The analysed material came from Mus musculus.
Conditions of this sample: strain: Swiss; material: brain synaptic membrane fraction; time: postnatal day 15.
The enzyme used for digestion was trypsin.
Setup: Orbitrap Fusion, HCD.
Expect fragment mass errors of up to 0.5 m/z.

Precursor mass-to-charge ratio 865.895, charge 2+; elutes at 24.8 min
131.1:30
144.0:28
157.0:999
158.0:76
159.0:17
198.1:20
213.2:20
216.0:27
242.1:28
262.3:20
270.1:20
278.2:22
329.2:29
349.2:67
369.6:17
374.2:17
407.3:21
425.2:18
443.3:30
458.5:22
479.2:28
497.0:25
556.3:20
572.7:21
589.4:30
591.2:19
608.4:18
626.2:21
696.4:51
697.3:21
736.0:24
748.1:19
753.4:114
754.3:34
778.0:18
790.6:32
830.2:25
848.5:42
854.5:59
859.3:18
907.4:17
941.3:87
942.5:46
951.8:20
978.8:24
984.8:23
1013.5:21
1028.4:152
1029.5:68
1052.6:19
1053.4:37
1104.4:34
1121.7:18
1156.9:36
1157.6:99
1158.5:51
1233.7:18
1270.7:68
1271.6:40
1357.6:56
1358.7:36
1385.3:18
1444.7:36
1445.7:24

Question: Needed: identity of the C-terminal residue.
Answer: Serine, S.

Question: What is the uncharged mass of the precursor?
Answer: 1729.775 Da, calculated as (m/z − 1.00728) × 2.

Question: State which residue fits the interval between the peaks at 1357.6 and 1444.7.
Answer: The spacing comes out at 87.1. That corresponds to serine (S), residue mass 87.0.

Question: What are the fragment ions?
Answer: a2 = 131.1 | y2 = 262.3 | b3-NH3 = 270.1 | y3 = 349.2 | b4 = 374.2 | b5-H2O = 443.3 | y6 = 696.4 | y6 M+1 = 697.3 | y7 = 753.4 | y7 M+1 = 754.3 | b8 = 790.6 | y8 = 854.5 | y9 = 941.3 | y9 M+1 = 942.5 | y10 = 1028.4 | y10 M+1 = 1029.5 | y11 = 1157.6 | y11 M+1 = 1158.5 | y12 = 1270.7 | y12 M+1 = 1271.6 | y13 = 1357.6 | y13 M+1 = 1358.7 | y14 = 1444.7 | y14 M+1 = 1445.7

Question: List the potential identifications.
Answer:
1. ASQSSLESSTGPSYSRS (confidence 99%)

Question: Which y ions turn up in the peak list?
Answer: y2, y3, y6, y7, y8, y9, y10, y11, y12, y13 and y14.